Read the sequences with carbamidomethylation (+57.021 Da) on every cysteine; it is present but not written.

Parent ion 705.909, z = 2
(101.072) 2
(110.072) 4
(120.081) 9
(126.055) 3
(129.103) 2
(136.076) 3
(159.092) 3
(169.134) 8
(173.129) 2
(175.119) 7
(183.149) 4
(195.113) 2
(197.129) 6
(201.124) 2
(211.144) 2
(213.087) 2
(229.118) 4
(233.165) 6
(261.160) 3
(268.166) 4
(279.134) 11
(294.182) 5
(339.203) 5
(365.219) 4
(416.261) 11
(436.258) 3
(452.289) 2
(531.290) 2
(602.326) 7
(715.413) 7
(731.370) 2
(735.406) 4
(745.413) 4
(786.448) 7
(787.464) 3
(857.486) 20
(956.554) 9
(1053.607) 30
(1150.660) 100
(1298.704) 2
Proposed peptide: FLPPVAALADGAIR - 0.99
Modified residues: none
Calculated mass: 1409.8031 Da
Cleavages seen: 10 of 13
Source protein: 3-phosphoshikimate 1-carboxyvinyltransferase (aroA1, A0ABY3Z0P3)
Residues: 118-131
Organism: Streptomyces rimosus
Precursor neutral mass: 1409.803 Da
Residues whose order the peaks leave open: F1-L2, G11-I13
What each peak is: y12 1150.660 | y11 1053.607 | y9 857.486 | y4 416.261 | y10 956.554 | Imm-F 120.081 | int(PV-28) 169.134 | y1 175.119 | y8 786.448 | y6 602.326 | y7 715.413 | a2 233.165 | int(PV) 197.129 | int(PVAA) 339.203 | int(PPV) 294.182 | int(LP-28) 183.149 | int(PPVA) 365.219 | int(PVA) 268.166 | b2 261.160 | int(PPVAA) 436.258 | int(LP) 211.144 | y5 531.290 | int(PP) 195.113 | int(PVAAL) 452.289

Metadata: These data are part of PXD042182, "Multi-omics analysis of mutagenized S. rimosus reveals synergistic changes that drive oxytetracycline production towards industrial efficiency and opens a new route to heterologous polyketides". The analysed material came from Streptomyces rimosus subsp. rimosus. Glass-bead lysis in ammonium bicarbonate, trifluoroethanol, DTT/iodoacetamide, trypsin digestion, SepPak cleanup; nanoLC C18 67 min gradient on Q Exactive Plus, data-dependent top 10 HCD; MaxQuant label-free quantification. Sample conditions: material: cells. Enzyme: trypsin. Where isotope peaks gave a fragment's charge, it was converted to its singly charged m/z.